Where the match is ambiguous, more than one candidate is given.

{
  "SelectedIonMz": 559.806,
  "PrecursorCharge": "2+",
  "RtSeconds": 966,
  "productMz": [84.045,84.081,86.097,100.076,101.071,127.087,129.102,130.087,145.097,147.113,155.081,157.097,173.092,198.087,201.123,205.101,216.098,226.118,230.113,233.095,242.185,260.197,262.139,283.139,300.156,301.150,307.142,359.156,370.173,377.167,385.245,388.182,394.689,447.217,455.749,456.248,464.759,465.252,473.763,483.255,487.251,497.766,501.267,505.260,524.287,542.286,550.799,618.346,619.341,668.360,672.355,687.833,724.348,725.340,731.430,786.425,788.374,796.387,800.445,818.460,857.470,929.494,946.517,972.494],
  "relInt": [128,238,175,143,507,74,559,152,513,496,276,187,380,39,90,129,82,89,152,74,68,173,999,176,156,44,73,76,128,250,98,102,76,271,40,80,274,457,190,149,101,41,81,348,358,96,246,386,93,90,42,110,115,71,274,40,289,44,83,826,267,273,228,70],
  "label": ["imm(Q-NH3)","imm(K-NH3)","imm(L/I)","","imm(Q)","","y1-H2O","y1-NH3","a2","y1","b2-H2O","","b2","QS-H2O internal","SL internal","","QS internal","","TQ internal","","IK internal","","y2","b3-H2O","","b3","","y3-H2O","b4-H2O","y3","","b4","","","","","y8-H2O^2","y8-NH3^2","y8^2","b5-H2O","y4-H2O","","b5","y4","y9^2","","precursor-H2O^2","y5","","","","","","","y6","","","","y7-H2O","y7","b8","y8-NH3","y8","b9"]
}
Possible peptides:
#1 ATQSLIKDDK: firm
Modifications: none; Molecular formula: C47H83N13O18; Monoisotopic mass: 1117.5979 Da; Matched intensity: 79%; Backbone bonds with an ion: 9 of 9; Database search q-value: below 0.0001; Protein: Phosphoribosylformylglycinamidine synthase (A0A7M7QV66); Order not fixed by the main ion series: none

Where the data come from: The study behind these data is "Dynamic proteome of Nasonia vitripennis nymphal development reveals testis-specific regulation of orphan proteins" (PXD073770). The origin of the sample is Nasonia vitripennis. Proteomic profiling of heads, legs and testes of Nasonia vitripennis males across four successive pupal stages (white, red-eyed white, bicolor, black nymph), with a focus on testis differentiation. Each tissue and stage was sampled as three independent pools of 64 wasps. The protein sample was treated with trypsin for digestion. Measured on Q Exactive HF.